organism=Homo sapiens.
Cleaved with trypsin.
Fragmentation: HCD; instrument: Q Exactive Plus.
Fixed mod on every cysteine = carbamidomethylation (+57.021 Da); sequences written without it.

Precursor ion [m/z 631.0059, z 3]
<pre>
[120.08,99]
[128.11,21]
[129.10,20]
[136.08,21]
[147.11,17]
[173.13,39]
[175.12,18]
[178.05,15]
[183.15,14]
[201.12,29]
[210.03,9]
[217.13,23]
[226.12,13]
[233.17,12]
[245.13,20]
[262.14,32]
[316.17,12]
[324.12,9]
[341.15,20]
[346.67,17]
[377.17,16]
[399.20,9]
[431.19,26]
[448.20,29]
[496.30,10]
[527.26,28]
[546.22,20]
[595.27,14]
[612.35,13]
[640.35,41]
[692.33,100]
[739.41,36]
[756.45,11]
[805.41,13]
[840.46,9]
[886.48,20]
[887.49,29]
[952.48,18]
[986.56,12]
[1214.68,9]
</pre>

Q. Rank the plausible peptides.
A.
1. VTPPGFQLVFLPFADDK (prob. 0.99)

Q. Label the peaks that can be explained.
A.
y1 +K	147.11
y2 +D	262.14
y3 +D	377.17
y4 +A	448.20
y5 +F	595.27
y6 +P	692.33
y6^2	346.67
y7 +L	805.41
y8 +F	952.48
b2 +VT	201.12
b8	840.46
y1-H2O	129.10
a2	173.13
internal PF-CO	217.13
internal PF	245.13
internal PFA	316.17
internal PPGF	399.20
internal PFAD	431.19
internal PPGFQ	527.26
internal PFADD	546.22
internal PPGFQL	640.35
imm(F)	120.08

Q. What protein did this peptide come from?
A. X-ray repair cross-complementing protein 6 (XRCC6, P12956), residues 427 to 443.